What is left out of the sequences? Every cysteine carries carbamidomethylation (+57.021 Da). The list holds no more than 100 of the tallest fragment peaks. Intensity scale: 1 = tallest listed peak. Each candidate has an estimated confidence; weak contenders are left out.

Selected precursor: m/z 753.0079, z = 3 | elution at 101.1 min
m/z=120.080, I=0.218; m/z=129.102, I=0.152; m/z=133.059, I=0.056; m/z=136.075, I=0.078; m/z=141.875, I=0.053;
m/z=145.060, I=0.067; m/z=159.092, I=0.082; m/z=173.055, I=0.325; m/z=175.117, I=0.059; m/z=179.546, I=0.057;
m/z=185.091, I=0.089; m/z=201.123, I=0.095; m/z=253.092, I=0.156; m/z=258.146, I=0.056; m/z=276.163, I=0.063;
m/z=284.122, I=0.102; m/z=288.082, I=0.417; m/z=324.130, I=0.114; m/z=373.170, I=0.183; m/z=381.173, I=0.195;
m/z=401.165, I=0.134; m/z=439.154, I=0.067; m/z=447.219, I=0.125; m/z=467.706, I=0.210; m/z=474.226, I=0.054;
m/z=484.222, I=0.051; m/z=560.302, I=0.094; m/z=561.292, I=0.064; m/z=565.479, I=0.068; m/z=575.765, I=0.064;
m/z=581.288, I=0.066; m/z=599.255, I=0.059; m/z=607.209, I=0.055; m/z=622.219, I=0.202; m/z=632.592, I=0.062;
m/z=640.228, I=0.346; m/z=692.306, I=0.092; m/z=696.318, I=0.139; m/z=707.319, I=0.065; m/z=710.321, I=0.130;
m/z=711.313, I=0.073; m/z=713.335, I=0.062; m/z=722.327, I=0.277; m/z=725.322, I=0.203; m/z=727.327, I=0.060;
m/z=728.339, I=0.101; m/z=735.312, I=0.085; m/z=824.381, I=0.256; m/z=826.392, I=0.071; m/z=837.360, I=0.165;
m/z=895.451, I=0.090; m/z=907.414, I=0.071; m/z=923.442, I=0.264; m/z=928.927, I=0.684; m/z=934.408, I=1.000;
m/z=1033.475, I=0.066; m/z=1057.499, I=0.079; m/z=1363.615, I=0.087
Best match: [+43.0058]-EDIPPADLSDQVPDTESETR
Confidence: 90%
Runners-up: none in contention
Modified residues: carbamylation on the N-terminus; Share of listed intensity explained: 49%; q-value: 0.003
Ion assignments: [(175.117, "y1"), (276.163, "y2"), (722.327, "y6"), (837.360, "y7"), (934.408, "y8"), (467.706, "y8 2+"), (1033.475, "y9"), (928.927, "y17 2+"), (173.055, "b1"), (288.082, "b2"), (401.165, "b3"), (474.226, "y4-H2O"), (145.060, "a1"), (373.170, "a3"), (201.123, "internal-LS"), (284.122, "internal-PAD"), (381.173, "internal-PPAD"), (581.288, "internal-PPADLS")]

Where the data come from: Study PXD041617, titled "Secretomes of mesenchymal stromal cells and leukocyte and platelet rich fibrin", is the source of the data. Sample: Homo sapiens. Sample details: material: L-PRF conditioned medium; extract: conditioned medium, 3 kDa ultrafiltration. Protease used: trypsin. Mass spectrometer LTQ Orbitrap Elite, fragmentation HCD.